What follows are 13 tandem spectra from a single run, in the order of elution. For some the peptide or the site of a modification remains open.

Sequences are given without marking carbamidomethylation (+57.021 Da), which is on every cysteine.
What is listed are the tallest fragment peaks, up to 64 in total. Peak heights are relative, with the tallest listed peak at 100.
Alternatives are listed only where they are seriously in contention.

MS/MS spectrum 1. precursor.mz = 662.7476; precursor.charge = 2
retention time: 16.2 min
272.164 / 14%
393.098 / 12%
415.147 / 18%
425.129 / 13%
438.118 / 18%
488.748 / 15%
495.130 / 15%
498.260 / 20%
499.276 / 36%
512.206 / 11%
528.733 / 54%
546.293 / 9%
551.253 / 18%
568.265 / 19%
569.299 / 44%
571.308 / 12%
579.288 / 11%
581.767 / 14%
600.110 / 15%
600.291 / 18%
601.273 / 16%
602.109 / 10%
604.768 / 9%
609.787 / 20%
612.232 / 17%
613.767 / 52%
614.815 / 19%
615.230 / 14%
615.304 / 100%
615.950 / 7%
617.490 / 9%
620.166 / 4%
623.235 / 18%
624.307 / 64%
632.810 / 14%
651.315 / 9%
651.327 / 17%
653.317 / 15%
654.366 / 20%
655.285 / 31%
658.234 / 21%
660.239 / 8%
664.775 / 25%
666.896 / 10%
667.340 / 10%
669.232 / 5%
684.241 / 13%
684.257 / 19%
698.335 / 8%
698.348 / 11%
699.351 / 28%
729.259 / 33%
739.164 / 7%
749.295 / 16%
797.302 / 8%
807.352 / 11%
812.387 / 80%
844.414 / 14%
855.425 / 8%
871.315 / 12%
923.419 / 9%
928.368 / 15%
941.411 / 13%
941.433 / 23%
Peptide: DS(ph)TENEAPEPR
ID confidence: likely, 75%
Lower-ranked matches: DST(ph)ENEAPEPR (unlikely, 25%)
These differ only in where the modification sits.
Fragment assignments (top candidate): 498.260 [y_4] | 569.299 [y_5 +A] | 698.348 [y_6 +E] | 812.387 [y_7 +N] | 941.433 [y_8 +E] | 923.419 [y_8-H2O] | 415.147 [b_4-H3PO4] | 658.234 [b_6-H3PO4] | 729.259 [b_7-H3PO4] | 613.767 [prec-H3PO4 2+]

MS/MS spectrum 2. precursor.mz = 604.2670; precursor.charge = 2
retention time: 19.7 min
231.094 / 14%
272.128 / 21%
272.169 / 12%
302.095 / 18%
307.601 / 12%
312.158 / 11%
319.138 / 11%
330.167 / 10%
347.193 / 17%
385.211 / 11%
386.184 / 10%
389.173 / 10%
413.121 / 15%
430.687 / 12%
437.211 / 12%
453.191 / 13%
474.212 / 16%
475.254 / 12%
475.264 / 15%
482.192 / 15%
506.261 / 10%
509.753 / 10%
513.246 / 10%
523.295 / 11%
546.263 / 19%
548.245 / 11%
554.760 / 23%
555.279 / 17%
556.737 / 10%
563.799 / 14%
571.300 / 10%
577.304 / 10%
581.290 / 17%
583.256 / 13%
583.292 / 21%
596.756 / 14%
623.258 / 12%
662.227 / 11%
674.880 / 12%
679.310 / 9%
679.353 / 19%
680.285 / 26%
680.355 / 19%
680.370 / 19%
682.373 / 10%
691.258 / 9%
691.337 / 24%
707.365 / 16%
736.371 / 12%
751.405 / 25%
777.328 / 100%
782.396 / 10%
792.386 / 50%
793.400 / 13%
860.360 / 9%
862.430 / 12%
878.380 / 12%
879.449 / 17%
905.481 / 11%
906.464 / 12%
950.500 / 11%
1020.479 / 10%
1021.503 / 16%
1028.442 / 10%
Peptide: LSETPGPSS(ph)PR
ID confidence: probable, 90%
Lower-ranked matches: LSETPGPS(ph)SPR (unlikely, 10%)
These differ only in where the modification sits.
Calculated monoisotopic mass: 1206.5282 Da
Error: -7.2 ppm
Residues whose order the peaks leave open: L1-E3, P7-S9, P10-R11
Fragment assignments (top candidate): 272.169 [y_2 +PR] | 623.258 [y_5 +PSS(ph)] | 680.285 [y_6 +G] | 777.328 [y_7 +P] | 389.173 [y_7 2+] | 878.380 [y_8 +T] | 330.167 [b_3 +LSE] | 679.353 [y_7-H3PO4] | 860.360 [y_8-H2O] | 430.687 [y_8-H2O 2+] | 312.158 [b_3-H2O] | 555.279 [prec-H3PO4 2+]

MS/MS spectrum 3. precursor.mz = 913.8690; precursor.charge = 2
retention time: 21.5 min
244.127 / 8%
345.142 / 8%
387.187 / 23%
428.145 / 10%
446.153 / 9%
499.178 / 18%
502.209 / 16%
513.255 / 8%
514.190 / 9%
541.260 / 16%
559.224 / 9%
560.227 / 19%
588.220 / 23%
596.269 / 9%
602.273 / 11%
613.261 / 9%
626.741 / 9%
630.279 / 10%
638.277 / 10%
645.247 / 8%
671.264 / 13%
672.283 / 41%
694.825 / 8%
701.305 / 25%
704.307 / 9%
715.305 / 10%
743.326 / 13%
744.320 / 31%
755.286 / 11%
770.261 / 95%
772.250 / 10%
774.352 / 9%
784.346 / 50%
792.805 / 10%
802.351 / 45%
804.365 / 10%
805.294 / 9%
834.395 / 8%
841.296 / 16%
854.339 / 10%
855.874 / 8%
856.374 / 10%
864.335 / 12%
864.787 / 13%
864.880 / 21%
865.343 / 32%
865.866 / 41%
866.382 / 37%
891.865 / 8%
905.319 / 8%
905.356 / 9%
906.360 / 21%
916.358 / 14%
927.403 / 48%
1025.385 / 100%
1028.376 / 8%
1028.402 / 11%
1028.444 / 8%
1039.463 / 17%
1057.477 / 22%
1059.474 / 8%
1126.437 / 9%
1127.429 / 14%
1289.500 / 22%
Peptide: IEGSN(deam)GAATPSAPCGS(ph)GGR
ID confidence: probable, 90%
Calculated monoisotopic mass: 1825.7302 Da
Error: -3.7 ppm
Residues whose order the peaks leave open: I1-E2, G3-S4, P10-S11, P13-R19
Fragment assignments: 770.261 [y_7] | 841.296 [y_8 +A] | 1025.385 [y_10 +PS] | 1126.437 [y_11 +T] | 792.805 [y_17 2+] | 387.187 [b_4] | 502.209 [b_5 +N(deam)] | 559.224 [b_6 +G] | 630.279 [b_7 +A] | 701.305 [b_8 +A] | 802.351 [b_9 +T] | 1057.477 [b_12 +PSA] | 672.283 [y_7-H3PO4] | 743.326 [y_8-H3PO4] | 927.403 [y_10-H3PO4] | 1028.444 [y_11-H3PO4] | 715.305 [y_16-H3PO4 2+] | 755.286 [y_16-H2O 2+] | 784.346 [b_9-H2O] | 1039.463 [b_12-H2O] | 602.273 [a_7] | 864.880 [prec-H3PO4 2+] | 905.356 [prec-NH3 2+] | 244.127 [int(AAT)]

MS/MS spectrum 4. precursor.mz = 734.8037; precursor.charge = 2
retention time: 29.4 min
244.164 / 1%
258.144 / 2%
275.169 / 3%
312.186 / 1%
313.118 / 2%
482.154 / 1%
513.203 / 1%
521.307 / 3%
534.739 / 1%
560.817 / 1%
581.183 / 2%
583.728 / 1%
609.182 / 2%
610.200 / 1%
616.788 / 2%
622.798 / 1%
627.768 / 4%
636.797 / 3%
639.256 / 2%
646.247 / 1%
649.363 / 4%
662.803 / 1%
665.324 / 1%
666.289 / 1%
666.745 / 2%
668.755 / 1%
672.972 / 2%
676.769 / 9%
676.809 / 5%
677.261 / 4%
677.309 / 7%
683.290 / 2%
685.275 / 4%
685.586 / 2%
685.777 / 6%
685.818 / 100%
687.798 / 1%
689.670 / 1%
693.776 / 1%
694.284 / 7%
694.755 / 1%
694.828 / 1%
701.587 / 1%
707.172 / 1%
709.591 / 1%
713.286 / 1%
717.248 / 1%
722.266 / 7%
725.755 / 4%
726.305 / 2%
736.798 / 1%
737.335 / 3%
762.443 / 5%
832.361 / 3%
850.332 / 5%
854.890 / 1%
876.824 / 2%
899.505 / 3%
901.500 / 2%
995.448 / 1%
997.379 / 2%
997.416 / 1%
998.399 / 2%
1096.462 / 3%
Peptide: GS(ph)DDDHIQFVQK
ID confidence: confident, 99%
Calculated monoisotopic mass: 1467.6031 Da
Error: -7.0 ppm
Residues whose order the peaks leave open: G1-S2, F9-V10, Q11-K12
Fragment assignments: 275.169 [y_2 +QK] | 521.307 [y_4 +FV] | 649.363 [y_5 +Q] | 762.443 [y_6 +I] | 899.505 [y_7 +H] | 622.798 [y_10 2+ +DDD] | 707.172 [b_6] | 258.144 [y_2-NH3] | 609.182 [b_6-H3PO4] | 722.266 [b_7-H3PO4] | 850.332 [b_8-H3PO4] | 997.379 [b_9-H3PO4] | 1096.462 [b_10-H3PO4] | 685.818 [prec-H3PO4 2+]

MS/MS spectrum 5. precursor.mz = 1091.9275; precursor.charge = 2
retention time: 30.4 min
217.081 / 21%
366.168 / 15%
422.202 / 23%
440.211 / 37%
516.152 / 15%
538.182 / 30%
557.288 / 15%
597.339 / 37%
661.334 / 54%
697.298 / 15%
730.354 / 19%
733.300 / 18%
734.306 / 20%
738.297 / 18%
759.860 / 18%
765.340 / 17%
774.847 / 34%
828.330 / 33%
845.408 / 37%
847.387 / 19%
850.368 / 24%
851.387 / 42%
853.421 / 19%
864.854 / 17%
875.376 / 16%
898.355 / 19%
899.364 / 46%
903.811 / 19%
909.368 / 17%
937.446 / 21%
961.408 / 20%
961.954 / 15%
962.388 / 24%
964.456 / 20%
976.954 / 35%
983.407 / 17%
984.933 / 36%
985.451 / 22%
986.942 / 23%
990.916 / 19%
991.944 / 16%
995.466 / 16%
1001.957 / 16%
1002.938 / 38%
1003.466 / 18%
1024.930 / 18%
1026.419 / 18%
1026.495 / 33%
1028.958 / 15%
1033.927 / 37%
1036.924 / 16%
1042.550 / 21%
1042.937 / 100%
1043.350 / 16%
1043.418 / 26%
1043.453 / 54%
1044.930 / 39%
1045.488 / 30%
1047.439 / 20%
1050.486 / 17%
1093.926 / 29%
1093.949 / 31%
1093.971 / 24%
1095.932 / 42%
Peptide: T(ph)PASTPVSGT(ph)PQAS(ph)PM(ox)IER
ID confidence: unlikely, 25%
Lower-ranked matches: T(ph)PASTPVS(ph)GTPQAS(ph)PM(ox)IER (unlikely, 20%); TPAST(ph)PVSGT(ph)PQAS(ph)PM(ox)IER (unlikely, 10%); TPAST(ph)PVS(ph)GTPQAS(ph)PM(ox)IER (unlikely, 10%)
These differ only in where the modification sits.
Fragment assignments (top candidate): 661.334 [y_5] | 828.330 [y_6 +S(ph)] | 899.364 [y_7 +A] | 538.182 [b_5] | 734.306 [b_7 +PV] | 730.354 [y_6-H3PO4] | 1026.495 [y_9-H3PO4] | 864.854 [y_15-H2O 2+] | 440.211 [b_5-H3PO4] | 961.408 [b_10-H3PO4] | 1042.937 [prec-H3PO4 2+]

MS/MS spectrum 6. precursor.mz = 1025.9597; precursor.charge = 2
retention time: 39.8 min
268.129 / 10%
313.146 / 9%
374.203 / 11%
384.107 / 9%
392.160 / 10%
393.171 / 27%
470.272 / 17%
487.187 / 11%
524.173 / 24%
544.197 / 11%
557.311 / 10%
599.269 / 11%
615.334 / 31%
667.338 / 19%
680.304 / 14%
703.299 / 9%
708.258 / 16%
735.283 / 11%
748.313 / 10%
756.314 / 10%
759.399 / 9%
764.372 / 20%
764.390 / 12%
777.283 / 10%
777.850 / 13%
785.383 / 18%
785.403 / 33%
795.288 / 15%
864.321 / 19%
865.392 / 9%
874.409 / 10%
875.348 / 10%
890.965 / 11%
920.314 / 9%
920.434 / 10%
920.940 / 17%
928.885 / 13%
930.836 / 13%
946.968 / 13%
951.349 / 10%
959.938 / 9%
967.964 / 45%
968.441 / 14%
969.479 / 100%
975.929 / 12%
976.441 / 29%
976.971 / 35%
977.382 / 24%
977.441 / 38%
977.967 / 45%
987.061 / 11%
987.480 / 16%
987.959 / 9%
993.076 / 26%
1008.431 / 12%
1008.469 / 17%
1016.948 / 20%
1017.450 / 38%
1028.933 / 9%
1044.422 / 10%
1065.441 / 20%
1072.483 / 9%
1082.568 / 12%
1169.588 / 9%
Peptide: T(ph)PASSPSSSSLPSPMSPTPR
ID confidence: possible, 40%
Lower-ranked matches: TPASS(ph)PSSSSLPSPMSPTPR (unlikely, 35%); TPAS(ph)SPSSSSLPSPMSPTPR (unlikely, 15%)
These differ only in where the modification sits.
Fragment assignments (top candidate): 470.272 [y_4] | 557.311 [y_5 +S] | 785.403 [y_7 +PM] | 969.479 [y_9 +PS] | 1082.568 [y_10 +L] | 1169.588 [y_11 +S] | 764.372 [y_15 2+] | 524.173 [b_5] | 708.258 [b_7 +PS] | 795.288 [b_8 +S] | 777.283 [b_8-H2O] | 864.321 [b_9-H2O] | 951.349 [b_10-H2O] | 976.971 [prec-H3PO4 2+] | 1016.948 [prec-H2O 2+] | 1017.450 [prec-NH3 2+]

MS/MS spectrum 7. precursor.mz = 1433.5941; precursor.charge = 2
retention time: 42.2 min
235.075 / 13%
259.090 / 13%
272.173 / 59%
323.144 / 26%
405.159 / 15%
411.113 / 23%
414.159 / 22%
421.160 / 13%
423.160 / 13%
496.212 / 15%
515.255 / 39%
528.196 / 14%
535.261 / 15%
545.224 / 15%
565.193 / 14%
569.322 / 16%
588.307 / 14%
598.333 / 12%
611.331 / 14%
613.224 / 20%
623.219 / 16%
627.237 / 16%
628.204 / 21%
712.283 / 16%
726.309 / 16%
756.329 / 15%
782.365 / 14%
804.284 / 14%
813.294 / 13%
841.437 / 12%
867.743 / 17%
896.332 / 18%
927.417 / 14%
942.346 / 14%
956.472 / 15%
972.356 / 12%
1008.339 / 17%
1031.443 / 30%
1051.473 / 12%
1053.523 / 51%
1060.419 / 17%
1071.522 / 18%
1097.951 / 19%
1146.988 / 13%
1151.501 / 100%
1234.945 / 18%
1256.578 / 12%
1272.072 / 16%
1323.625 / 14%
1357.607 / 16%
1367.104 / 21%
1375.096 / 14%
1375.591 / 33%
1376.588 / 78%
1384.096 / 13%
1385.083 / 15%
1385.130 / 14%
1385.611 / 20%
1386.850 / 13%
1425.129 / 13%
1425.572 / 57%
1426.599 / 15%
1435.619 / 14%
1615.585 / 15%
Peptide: QENSNACHEMDDIAVPQEALSSS(ph)PR selected as M+1
ID confidence: likely, 75%
Fragment assignments: 272.173 [y_2 +PR] | 613.224 [y_5 +SSS(ph)] | 726.309 [y_6 +L] | 1151.501 [y_10] | 1031.443 [y_18 2+] | 1146.988 [y_20 2+ +AC] | 804.284 [b_7] | 1615.585 [b_14] | 421.160 [y_3-H2O] | 515.255 [y_5-H3PO4] | 956.472 [y_9-H3PO4] | 1053.523 [y_10-H3PO4] | 627.237 [b_6-NH3] | 1384.096 [prec-H3PO4 2+]

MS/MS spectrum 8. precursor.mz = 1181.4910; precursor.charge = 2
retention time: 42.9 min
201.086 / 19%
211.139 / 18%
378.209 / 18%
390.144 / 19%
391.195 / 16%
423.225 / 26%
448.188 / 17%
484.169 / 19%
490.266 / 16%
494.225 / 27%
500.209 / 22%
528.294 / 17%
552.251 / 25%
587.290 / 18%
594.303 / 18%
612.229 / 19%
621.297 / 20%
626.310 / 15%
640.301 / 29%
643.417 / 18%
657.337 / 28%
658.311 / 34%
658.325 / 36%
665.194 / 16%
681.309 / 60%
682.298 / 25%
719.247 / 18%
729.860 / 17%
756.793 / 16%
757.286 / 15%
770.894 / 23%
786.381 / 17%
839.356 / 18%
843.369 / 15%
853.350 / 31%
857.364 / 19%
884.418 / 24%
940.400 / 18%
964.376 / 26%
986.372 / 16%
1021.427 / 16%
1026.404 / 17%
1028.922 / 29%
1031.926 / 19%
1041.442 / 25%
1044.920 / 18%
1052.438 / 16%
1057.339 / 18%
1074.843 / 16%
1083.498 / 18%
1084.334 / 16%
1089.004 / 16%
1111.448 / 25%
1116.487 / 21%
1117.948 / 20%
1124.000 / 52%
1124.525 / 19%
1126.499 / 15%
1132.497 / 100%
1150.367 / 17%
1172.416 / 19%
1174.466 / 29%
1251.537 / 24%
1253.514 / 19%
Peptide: PLSSGFS(ph)PEEAQQQDEEFEK
ID confidence: possible, 45%
Lower-ranked matches: PLSS(ph)GFSPEEAQQQDEEFEK (unlikely, 5%); PLS(ph)SGFSPEEAQQQDEEFEK (unlikely, 5%)
These differ only in where the modification sits.
Fragment assignments (top candidate): 423.225 [y_3 +FEK] | 681.309 [y_5 +EE] | 1052.438 [y_8 +QQD] | 1251.537 [y_10 +AQ] | 853.350 [b_8] | 1111.448 [b_10 +EE] | 682.298 [y_11-NH3 2+] | 940.400 [y_16-H3PO4 2+] | 658.325 [b_7-H3PO4] | 884.418 [b_9-H3PO4] | 964.376 [b_9-H2O] | 1132.497 [prec-H3PO4 2+] | 500.209 [int(QQQD)]

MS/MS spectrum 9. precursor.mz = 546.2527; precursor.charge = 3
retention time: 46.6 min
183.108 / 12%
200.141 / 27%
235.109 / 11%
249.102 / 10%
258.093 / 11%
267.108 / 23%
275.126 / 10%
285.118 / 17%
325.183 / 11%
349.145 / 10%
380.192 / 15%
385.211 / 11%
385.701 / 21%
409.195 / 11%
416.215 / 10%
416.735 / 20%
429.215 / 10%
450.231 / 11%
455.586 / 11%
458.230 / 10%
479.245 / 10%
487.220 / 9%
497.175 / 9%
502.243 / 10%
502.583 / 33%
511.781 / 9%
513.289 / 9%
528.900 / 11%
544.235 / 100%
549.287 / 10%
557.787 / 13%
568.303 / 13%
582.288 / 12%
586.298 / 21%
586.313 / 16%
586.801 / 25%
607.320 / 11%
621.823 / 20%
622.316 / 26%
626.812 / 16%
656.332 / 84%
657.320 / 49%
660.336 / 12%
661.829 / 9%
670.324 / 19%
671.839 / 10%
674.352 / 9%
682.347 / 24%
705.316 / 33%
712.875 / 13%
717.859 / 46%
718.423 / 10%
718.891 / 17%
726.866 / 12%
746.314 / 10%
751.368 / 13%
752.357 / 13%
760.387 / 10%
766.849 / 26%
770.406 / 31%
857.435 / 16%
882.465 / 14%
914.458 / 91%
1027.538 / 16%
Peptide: NIS(ph)AGSLGSLLGHHHG
ID confidence: confident, 99%
Calculated monoisotopic mass: 1635.7519 Da
Error: -9.5 ppm
Residues whose order the peaks leave open: N1-I2, H13-G16
Fragment assignments: 487.220 [y_4] | 544.235 [y_5 +G] | 657.320 [y_6 +L] | 770.406 [y_7 +L] | 385.701 [y_7 2+] | 857.435 [y_8 +S] | 429.215 [y_8 2+] | 914.458 [y_9 +G] | 1027.538 [y_10 +L] | 557.787 [y_11 2+ +S] | 586.298 [y_12 2+ +G] | 621.823 [y_13 2+ +A] | 705.316 [y_14 2+ +S(ph)] | 656.332 [y_14-H3PO4 2+] | 712.875 [y_15-H3PO4 2+] | 682.347 [b_8-H3PO4] | 882.465 [b_10-H3PO4] | 200.141 [a_2] | 275.126 [int(HH)] | 586.801 [y_12 2+ isotope]

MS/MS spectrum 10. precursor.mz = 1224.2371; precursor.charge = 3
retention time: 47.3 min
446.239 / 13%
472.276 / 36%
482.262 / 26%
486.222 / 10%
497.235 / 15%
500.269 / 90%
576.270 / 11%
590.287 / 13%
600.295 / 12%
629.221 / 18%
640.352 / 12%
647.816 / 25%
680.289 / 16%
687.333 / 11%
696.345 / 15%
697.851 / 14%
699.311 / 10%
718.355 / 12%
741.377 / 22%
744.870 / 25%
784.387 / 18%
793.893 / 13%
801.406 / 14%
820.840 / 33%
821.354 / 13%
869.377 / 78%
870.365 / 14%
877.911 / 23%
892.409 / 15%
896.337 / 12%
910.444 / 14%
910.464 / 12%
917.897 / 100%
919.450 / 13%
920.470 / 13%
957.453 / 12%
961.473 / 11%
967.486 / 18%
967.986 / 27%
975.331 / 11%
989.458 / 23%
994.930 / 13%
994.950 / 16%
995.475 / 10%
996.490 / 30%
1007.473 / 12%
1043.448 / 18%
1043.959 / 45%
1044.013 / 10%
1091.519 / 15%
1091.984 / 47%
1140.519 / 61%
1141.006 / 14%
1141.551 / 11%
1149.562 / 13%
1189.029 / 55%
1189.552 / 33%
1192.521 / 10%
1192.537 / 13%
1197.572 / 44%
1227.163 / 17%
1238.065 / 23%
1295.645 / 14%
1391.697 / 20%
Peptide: unassigned

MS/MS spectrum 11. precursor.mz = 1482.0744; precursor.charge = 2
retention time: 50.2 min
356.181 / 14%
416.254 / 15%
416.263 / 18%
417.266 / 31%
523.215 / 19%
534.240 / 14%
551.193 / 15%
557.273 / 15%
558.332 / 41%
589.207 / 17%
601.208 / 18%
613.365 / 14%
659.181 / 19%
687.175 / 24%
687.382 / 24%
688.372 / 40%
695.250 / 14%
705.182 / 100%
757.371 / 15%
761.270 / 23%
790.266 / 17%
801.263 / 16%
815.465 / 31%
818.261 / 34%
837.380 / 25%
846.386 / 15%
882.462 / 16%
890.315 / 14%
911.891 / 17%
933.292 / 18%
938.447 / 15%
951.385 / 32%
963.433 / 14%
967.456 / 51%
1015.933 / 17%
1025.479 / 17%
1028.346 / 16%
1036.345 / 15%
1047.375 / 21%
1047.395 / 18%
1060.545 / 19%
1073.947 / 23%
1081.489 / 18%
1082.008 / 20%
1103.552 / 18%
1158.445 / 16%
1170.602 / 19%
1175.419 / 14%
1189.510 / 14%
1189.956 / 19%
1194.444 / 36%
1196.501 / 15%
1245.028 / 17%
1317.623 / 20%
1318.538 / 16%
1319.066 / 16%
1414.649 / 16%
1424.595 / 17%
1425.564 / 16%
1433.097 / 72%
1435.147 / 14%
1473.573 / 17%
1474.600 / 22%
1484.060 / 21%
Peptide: DDEDDDIDLFGS(ph)DNEEEDKEAAQLR
ID confidence: probable, 90%
Calculated monoisotopic mass: 2962.1513 Da
Error: -5.8 ppm
Residues whose order the peaks leave open: D2-D4, L9-N14, E15-D18, Q23-R25
Fragment assignments: 416.263 [y_3 +QLR] | 558.332 [y_5 +AA] | 687.382 [y_6 +E] | 815.465 [y_7 +K] | 1317.623 [y_11] | 1015.933 [y_17 2+] | 1245.028 [y_21 2+] | 1424.595 [y_24 2+ +DED] | 705.182 [b_6] | 818.261 [b_7 +I] | 933.292 [b_8 +D] | 1414.649 [y_12-NH3] | 687.175 [b_6-H2O] | 1175.419 [b_10-H2O] | 1189.956 [b_21-H3PO4 2+] | 790.266 [a_7] | 1433.097 [prec-H3PO4 2+] | 1473.573 [prec-NH3 2+]

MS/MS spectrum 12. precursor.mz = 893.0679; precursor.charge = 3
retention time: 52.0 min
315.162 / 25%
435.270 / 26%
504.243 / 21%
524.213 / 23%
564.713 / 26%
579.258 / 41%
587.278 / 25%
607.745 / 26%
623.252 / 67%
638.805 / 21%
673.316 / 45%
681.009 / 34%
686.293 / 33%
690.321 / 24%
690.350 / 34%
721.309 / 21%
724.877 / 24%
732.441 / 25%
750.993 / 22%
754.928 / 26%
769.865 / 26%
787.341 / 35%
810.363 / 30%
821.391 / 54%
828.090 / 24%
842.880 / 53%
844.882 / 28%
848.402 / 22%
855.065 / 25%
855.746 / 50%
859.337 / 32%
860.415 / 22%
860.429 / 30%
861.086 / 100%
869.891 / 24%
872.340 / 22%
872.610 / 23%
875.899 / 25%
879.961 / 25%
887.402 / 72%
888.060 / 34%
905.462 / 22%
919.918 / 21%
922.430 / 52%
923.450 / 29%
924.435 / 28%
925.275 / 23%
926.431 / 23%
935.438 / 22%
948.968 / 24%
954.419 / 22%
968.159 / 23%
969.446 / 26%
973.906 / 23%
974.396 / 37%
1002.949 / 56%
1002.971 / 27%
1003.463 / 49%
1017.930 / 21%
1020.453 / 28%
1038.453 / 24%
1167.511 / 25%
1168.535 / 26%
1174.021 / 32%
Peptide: SKEEGAAPS(ph)PTHVAELATMEVESAR
ID confidence: unlikely, 30%
Lower-ranked matches: SKEEGAAPSPT(ph)HVAELATMEVESAR (unlikely, 10%)
These differ only in where the modification sits.
Fragment assignments (top candidate): 690.350 [y_6] | 821.391 [y_7 +M] | 922.430 [y_8 +T] | 954.419 [y_17 2+] | 1002.949 [y_18 2+ +P] | 673.316 [b_7] | 686.293 [b_13 2+] | 842.880 [b_16 2+ +AEL] | 869.891 [b_17-NH3 2+] | 919.918 [b_18-H2O 2+] | 860.415 [prec-H3PO4 3+] | 887.402 [prec-NH3 3+]

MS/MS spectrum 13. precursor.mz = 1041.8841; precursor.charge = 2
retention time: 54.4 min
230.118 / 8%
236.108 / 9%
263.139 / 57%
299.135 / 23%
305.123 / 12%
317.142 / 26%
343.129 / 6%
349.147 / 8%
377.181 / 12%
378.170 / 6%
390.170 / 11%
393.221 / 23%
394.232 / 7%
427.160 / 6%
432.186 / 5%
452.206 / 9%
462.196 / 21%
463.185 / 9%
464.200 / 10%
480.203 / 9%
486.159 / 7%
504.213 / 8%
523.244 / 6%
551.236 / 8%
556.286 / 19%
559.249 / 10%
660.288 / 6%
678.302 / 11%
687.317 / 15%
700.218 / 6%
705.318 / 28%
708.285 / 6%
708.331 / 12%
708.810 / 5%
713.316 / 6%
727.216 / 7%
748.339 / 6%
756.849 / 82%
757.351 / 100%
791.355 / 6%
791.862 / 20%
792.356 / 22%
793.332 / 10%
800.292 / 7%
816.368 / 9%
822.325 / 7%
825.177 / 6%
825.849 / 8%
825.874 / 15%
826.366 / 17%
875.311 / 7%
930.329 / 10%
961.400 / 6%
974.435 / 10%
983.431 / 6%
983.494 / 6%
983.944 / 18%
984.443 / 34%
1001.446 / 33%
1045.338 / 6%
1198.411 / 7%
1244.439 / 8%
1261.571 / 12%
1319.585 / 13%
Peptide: TQSYPTDWS(ph)DDESNNPF
ID confidence: likely, 70%
Lower-ranked matches: TQSYPTDWSDDES(ph)NNPF (unlikely, 20%)
These differ only in where the modification sits.
Fragment assignments (top candidate): 263.139 [y_2 +PF] | 377.181 [y_3 +N] | 822.325 [y_7] | 317.142 [b_3 +TQS] | 480.203 [b_4 +Y] | 678.302 [b_6 +PT] | 793.332 [b_7 +D] | 299.135 [b_3-H2O] | 462.196 [b_4-H2O] | 463.185 [b_4-NH3] | 559.249 [b_5-H2O] | 660.288 [b_6-H2O] | 961.400 [b_8-H2O] | 1244.439 [b_10-NH3]

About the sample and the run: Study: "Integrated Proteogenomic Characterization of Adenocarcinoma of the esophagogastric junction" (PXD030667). The sample was prepared from Homo sapiens. Cleaved with trypsin. Measured on autoflex.